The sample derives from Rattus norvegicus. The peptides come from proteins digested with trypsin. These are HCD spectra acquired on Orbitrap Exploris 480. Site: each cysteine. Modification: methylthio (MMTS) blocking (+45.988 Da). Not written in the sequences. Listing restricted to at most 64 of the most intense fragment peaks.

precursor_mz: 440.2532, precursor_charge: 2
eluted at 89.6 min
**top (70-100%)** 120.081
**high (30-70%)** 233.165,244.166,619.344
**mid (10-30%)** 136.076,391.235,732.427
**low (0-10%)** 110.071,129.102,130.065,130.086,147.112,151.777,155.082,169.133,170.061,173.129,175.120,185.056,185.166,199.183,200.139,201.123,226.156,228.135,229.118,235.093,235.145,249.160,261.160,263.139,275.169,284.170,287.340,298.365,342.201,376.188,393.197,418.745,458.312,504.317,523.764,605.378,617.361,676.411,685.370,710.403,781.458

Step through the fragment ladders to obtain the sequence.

The precursor has m/z 440.2532 and charge 2+, which gives a neutral mass of 878.492 Da.

y ladder from the C-terminus, baseline water + proton = 19.018:
y1 147.112: +128.094 = K
y2 244.166: +97.054 = P
y3 391.235: +147.069 = F
y4 504.317: +113.082 = L/I
y5 619.344: +115.027 = D
y6 732.427: +113.083 = L/I
Subtracting the last y ion from MH+: 147.07 = F

b series, read from the N-terminus, beginning at a proton (1.007):
b2 261.160: +260.153 = a gap that fits F + L/I (order open)
b3 376.188: +115.028 = D

The peptide FLDIFPK is the match, with a theoretical mass of 878.490 Da. Note that the steps do not separate L from I.

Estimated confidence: almost certain, 99%
Interpreted peaks: 147.112 = y1, 244.166 = y2, 391.235 = y3, 504.317 = y4, 619.344 = y5, 732.427 = y6, 261.160 = b2, 376.188 = b3, 129.102 = y1-H2O, 130.086 = y1-NH3, 226.156 = y2-H2O, 233.165 = a2, 201.123 = LD-CO internal, 229.118 = LD internal, 342.201 = LDI internal, 120.081 = immonium F